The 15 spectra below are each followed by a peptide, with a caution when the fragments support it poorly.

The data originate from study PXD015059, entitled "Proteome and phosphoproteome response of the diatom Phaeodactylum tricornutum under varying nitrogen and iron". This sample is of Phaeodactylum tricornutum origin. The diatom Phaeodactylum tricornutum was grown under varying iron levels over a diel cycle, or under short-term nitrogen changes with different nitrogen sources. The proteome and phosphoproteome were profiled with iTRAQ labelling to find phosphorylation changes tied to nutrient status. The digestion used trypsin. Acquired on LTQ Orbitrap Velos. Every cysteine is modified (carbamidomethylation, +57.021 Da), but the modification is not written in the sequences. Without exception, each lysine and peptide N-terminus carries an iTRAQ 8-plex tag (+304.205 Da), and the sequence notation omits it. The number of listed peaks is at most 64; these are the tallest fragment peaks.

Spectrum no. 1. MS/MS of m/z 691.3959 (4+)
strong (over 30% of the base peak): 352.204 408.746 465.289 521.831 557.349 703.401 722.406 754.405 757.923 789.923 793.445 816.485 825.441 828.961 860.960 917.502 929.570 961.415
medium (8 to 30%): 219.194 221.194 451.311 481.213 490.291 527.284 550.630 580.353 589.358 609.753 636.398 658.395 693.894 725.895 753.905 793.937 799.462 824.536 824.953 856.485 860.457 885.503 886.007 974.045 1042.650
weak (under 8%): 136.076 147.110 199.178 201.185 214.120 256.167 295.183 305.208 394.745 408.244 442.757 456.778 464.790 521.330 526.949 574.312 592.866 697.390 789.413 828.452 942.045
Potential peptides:
- ANVNILIAAAGGTMM[+15.9949]KEK at M+2: 0.50
- ANVNILIAAAGGTM[+15.9949]MKEK at M+2: 0.40
Too few site-determining ions to place the modification firmly.
Labelled peaks for the leading candidate: 816.49 b5, 929.57 b6, 703.40 b4, 799.46 b5-NH3, 451.31 y1, 1042.65 b7, 589.36 b3, 580.35 y2, 490.29 b2

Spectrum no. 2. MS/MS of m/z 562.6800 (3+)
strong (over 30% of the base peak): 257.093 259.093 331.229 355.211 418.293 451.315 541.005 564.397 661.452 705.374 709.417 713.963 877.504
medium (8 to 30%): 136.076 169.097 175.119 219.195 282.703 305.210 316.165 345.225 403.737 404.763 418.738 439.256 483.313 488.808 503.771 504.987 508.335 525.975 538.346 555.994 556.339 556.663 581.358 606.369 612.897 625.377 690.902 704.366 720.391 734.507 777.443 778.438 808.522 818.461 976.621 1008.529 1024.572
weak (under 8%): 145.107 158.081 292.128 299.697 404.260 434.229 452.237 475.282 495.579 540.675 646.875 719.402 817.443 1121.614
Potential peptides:
- IYQPAFPLK at M+1: 0.99
Labelled peaks: 661.45 y3, 451.32 y1, 331.23 y3^2, 709.42 b3, 418.29 b1, 877.50 b5, 564.40 y2, 1024.57 b6, 808.52 y4, 404.76 y4^2, 305.21 tag ion, 556.34 parent-H2O^3, 581.36 b2, 136.08 imm. Y, 488.81 y6^2, 556.66 parent-NH3^3, 316.17 PAF internal, 282.70 y2^2, 169.10 PA internal, 1121.61 b7, 292.13 YQ internal

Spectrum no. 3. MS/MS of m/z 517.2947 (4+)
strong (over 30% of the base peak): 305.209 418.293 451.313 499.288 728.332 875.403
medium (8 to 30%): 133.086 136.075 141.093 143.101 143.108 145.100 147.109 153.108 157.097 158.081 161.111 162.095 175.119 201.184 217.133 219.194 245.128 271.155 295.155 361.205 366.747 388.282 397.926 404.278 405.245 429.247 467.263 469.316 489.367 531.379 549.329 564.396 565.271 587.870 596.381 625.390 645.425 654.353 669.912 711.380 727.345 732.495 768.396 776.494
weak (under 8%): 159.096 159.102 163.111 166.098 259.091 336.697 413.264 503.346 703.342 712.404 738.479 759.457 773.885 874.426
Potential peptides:
- LLNNKFYNFQ[+0.9840]R: 0.80
- LLNNKFYN[+0.9840]FQR: 0.20
Too few site-determining ions to place the modification firmly.
Labelled peaks for the leading candidate: 418.29 b1, 305.21 tag ion, 875.40 y6, 728.33 y5, 596.38 b5^2, 565.27 y4, 768.40 y9^2, 175.12 y1, 531.38 b2, 654.35 y7^2, 136.08 imm. Y, 645.43 b3, 587.87 b5-NH3^2, 711.38 y8^2, 669.91 b6^2, 759.46 b4

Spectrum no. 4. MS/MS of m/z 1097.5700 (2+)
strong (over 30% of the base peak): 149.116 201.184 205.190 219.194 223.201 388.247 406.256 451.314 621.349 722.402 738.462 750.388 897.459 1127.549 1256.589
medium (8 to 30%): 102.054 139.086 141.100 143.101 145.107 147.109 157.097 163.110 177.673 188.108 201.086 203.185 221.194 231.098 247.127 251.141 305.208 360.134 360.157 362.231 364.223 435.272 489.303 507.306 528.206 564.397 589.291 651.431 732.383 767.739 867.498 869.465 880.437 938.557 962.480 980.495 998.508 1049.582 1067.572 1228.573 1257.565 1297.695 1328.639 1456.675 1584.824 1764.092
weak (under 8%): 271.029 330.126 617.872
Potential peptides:
- TTNQ[+0.9840]FTEEAESSLK: 0.98
Labelled peaks: 750.39 b4, 451.31 y1, 897.46 b5, 621.35 b3, 406.26 b1, 1127.55 b7, 738.46 y4, 1256.59 b8, 651.43 y3, 869.47 a5, 998.51 b6, 507.31 b2, 938.56 y6, 980.50 b6-H2O, 564.40 y2, 1456.68 b10, 102.05 imm. E, 489.30 b2-H2O, 1049.58 y7-H2O, 867.50 y5, 1067.57 y7, 880.44 b5-NH3, 231.10 TE internal, 1297.70 y9, 732.38 b4-H2O, 201.09 EA internal, 330.13 EEA internal

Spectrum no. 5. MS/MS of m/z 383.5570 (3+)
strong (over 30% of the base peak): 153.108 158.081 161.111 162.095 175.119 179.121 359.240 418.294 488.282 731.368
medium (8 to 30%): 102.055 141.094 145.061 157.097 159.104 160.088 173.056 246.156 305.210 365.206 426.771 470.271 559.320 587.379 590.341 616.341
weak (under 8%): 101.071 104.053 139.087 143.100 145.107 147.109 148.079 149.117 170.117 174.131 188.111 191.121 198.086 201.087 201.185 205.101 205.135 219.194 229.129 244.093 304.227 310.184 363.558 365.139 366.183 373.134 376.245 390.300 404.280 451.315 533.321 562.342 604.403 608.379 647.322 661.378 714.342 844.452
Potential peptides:
- LN[+0.9840]GAEIAR: 0.99
Labelled peaks: 731.37 y7, 488.28 y4, 359.24 y3, 175.12 y1, 418.29 b1, 616.34 y6, 305.21 tag ion, 559.32 y5, 246.16 y2, 590.34 b3, 470.27 y4-H2O, 102.06 imm. E, 229.13 y2-NH3, 533.32 b2, 714.34 y7-NH3, 390.30 a1, 373.13 N[+0.9840]GAE internal, 661.38 b4, 366.18 y7^2, 244.09 N[+0.9840]GA internal

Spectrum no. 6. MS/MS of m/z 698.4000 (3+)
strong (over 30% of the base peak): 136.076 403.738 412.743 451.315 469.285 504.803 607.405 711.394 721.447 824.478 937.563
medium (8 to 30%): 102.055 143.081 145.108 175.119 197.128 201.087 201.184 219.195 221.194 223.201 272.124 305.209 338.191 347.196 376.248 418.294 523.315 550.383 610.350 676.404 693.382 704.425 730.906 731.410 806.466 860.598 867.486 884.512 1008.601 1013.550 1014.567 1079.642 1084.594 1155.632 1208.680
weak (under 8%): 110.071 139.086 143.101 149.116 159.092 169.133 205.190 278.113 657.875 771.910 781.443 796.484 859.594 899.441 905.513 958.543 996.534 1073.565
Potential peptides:
- AFSTLIAAEYNGVK at M+1: 0.99
Labelled peaks: 824.48 b5, 451.32 y1, 136.08 imm. Y, 937.56 b6, 711.39 b4, 607.41 y3, 721.45 y4, 693.38 b4-H2O, 1008.60 b7, 884.51 y5, 550.38 y2, 1208.68 b9, 305.21 tag ion, 1079.64 b8, 376.25 b1, 523.32 b2, 1013.55 y6, 610.35 b3, 806.47 b5-H2O, 272.12 AAE internal, 201.09 AE internal, 867.49 y5-NH3, 704.43 y4-NH3, 1084.59 y7, 102.06 imm. E, 143.08 AA internal, 1155.63 y8, 278.11 YN internal, 796.48 a5, 996.53 y6-NH3

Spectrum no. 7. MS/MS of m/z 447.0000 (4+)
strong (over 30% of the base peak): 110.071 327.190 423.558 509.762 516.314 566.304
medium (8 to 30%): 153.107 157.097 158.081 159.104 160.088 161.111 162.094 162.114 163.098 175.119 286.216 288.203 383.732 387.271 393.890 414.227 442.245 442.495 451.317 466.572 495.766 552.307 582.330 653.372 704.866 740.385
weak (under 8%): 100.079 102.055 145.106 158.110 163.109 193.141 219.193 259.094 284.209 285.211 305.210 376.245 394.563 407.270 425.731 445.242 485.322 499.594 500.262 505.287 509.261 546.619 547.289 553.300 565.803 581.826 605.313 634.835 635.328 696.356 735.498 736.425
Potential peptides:
- AGGDRQELHEVIR at M+1: 0.99
Labelled peaks: 509.76 b7^2, 566.30 b8^2, 516.31 y4, 110.07 imm. H, 423.56 b9^3, 327.19 y5^2, 383.73 y6^2, 442.25 parent-H2O^4, 387.27 y3, 466.57 b10^3, 442.50 parent-NH3^4, 653.37 y5, 740.39 b11-NH3^2, 175.12 y1, 393.89 y9^3, 582.33 y9-NH3^2 iso1, 704.87 y12^2, 288.20 y2, 499.59 b11^3, 376.25 b1, 305.21 tag ion, 634.84 b9^2, 605.31 b4, 445.24 b6^2, 696.36 y12-NH3^2, 581.83 y9-NH3^2, 102.06 imm. E

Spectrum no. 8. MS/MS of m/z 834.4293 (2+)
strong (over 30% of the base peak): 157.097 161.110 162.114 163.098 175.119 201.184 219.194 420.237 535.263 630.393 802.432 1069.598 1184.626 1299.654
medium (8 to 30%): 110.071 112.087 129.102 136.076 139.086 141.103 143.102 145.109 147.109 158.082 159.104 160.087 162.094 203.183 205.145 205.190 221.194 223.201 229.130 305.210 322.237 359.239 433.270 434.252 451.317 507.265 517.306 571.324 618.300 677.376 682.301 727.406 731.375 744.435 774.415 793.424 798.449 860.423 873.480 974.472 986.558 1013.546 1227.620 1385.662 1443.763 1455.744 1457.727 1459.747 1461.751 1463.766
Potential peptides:
- DDM[+15.9949]IQ[+0.9840]NLGTIAR: 0.95
Labelled peaks: 420.24 b1, 175.12 y1, 535.26 b2, 1069.60 y10-CH4SO, 802.43 parent-CH4SO^2, 1184.63 y11-CH4SO, 630.39 y6, 618.30 b3-CH4SO, 744.44 y7, 873.48 y8, 986.56 y9, 229.13 y2-NH3, 974.47 b6-CH4SO, 517.31 y5, 305.21 tag ion, 682.30 b3, 860.42 b5-CH4SO, 112.09 imm. R-NH3, 727.41 y7-NH3, 359.24 y3, 507.27 a2

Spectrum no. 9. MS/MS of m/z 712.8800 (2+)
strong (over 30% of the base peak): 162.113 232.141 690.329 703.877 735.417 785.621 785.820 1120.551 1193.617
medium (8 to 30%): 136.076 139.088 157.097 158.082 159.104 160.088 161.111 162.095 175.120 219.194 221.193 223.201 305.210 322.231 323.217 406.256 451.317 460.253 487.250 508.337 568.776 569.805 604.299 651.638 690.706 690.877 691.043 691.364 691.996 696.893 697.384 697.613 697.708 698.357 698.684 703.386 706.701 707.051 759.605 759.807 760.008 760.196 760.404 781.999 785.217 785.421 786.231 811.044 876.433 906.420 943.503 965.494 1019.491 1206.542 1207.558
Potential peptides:
- TLTDTELN[+0.9840]GR: 0.99
Labelled peaks: 703.88 parent-H2O^2, 1193.62 b8, 232.14 y2, 690.33 y6, 735.42 b4, 406.26 b1, 305.21 tag ion, 1019.49 y9, 965.49 b6, 175.12 y1, 460.25 y4, 906.42 y8

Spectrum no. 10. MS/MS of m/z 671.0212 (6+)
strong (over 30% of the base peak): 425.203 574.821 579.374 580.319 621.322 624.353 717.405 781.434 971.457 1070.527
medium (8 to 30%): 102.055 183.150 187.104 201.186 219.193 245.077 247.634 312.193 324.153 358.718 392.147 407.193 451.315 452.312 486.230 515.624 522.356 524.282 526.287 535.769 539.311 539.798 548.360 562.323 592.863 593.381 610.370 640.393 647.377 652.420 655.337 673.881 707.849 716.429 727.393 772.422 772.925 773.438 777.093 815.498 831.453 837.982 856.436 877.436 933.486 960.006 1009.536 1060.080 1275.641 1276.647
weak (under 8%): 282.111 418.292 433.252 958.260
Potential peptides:
- SSTFEDVPPETPVPLTVDEIQSVVADFVHGAK at M+2: 0.99
Labelled peaks: 1070.53 b7, 971.46 b6, 624.35 y9^2, 717.41 y11^2, 621.32 PPETPV internal, 781.43 y12^2, 574.82 y8^2, 579.37 y3, 425.20 PPET internal, 580.32 b3, 777.09 y19^3, 451.32 y1, 772.93 y12-NH3^2, 673.88 y10^2, 358.72 y4^2, 716.43 y4, 727.39 b4, 324.15 PPE internal, 562.32 b3-H2O, 245.08 ED internal, 522.36 y2, 772.42 y12-H2O^2, 526.29 PLTVD internal, 960.01 y15^2, 539.31 y7^2, 102.06 imm. E, 1060.08 y17^2, 837.98 y13^2, 312.19 PLT internal, 856.44 b5, 1009.54 y16^2, 815.50 y5

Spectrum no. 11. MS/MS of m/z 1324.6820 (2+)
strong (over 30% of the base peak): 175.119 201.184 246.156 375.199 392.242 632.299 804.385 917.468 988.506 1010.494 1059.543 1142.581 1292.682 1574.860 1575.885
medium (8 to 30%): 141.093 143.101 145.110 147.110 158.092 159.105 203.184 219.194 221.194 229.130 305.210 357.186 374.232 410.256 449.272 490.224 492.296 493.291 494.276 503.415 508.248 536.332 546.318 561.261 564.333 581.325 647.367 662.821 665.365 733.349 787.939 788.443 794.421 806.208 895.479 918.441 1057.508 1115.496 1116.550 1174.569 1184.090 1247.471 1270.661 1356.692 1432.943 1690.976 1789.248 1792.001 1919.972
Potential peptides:
- STATETDKM[+15.9949]AALATAADEAR: 0.99
Labelled peaks: 375.20 y3, 246.16 y2, 175.12 y1, 1142.58 y12-CH4SO, 392.24 b1, 1059.54 y11, 988.51 y10, 1010.49 b7, 804.39 y8, 917.47 y9, 632.30 y6, 1292.68 parent-CH4SO^2, 794.42 b5, 561.26 y5, 733.35 y7, 564.33 b3, 493.29 b2, 490.22 y4, 305.21 tag ion, 647.37 b4-H2O, 546.32 b3-H2O, 357.19 y3-H2O, 536.33 a3, 158.09 y1-NH3, 229.13 y2-NH3

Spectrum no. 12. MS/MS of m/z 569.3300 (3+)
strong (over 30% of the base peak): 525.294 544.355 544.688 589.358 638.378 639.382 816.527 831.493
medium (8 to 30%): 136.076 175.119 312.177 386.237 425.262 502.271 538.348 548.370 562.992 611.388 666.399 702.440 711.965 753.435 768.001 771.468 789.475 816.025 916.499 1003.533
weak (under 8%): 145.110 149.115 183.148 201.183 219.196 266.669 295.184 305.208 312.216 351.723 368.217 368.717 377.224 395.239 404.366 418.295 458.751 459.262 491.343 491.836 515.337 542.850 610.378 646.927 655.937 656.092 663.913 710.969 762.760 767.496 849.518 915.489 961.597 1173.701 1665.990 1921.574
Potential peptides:
- LNGISYSQLIHR at M+1: 0.99
Labelled peaks: 589.36 b3, 1003.53 y8, 753.44 y6, 136.08 imm. Y, 502.27 y8^2, 562.99 parent-H2O^3, 702.44 b4, 538.35 y4, 789.48 b5, 175.12 y1, 312.18 y2, 916.50 y7, 425.26 y3, 771.47 b5-H2O, 666.40 y5, 377.22 y6^2, 418.30 b1, 368.72 y6-H2O^2 iso1, 458.75 y7^2, 368.22 y6-H2O^2

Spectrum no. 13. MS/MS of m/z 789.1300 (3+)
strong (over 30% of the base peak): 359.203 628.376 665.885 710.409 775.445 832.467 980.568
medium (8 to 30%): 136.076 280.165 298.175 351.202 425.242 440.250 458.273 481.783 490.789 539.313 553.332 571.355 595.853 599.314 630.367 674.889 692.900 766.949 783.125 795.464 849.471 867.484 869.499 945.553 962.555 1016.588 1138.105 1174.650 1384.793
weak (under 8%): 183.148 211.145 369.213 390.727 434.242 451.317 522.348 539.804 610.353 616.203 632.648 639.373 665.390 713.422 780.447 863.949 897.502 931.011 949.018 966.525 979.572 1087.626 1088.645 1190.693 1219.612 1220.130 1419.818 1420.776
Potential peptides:
- LAGYASIPLSAALGFGLVPSR at M+1: 0.99
Labelled peaks: 980.57 b7, 832.47 y8, 359.20 y3, 628.38 y6, 775.45 y7, 1384.79 y14, 945.55 y9, 692.90 y14^2, 962.56 b7-H2O, 867.48 b6, 458.27 y4, 1016.59 y10, 849.47 b6-H2O, 1174.65 y12, 440.25 PLSAA internal, 280.17 SIP-H2O internal, 571.36 y5, 298.18 SIP internal, 136.08 imm. Y, 553.33 PLSAAL internal, 211.15 IP internal, 1087.63 y11, 1419.82 b12, 780.45 b5, 183.15 IP-CO internal, 369.21 ASIP internal

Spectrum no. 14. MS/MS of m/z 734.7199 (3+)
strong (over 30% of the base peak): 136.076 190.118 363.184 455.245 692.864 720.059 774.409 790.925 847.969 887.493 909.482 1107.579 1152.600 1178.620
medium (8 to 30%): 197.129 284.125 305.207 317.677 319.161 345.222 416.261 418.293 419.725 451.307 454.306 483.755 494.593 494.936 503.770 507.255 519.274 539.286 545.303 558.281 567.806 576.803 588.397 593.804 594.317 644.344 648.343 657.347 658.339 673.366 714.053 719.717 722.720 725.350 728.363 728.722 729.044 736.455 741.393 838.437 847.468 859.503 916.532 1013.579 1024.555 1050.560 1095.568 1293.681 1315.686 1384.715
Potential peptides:
- ICM[+31.9898]LAVAGYLTQEAGIR: 0.90
Labelled peaks: 774.41 y7, 1107.58 y10, 1152.60 b8, 887.49 y8, 136.08 imm. Y, 1178.62 y11, 673.37 y6, 418.29 b1, 1050.56 y9, 728.72 parent-H2O^3, 416.26 y4, 545.30 y5, 1024.56 b6, 345.22 y3, 1315.69 b9, 1095.57 b7, 729.04 parent-NH3^3

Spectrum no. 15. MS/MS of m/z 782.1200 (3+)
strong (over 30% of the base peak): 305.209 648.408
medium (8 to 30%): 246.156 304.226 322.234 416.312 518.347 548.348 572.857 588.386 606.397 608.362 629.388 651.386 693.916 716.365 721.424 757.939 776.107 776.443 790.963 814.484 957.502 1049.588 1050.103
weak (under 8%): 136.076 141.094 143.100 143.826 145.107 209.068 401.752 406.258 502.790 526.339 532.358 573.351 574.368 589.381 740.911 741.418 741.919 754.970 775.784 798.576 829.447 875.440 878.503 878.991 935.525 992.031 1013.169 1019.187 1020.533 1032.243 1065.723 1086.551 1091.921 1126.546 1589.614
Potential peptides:
- IRLDQLTLEQLQNIDAR at M+1: 0.99
Labelled peaks: 305.21 tag ion, 776.44 parent-NH3^3 iso1, 246.16 y2, 1049.59 b15^2, 776.11 parent-NH3^3, 757.94 b10^2, 572.86 b7^2, 957.50 y8, 629.39 b8^2, 716.37 y6, 814.48 b11^2, 693.92 b9^2, 775.78 parent-H2O^3, 878.50 b12^2, 1086.55 y9, 935.53 b13^2, 829.45 y7, 401.75 b4^2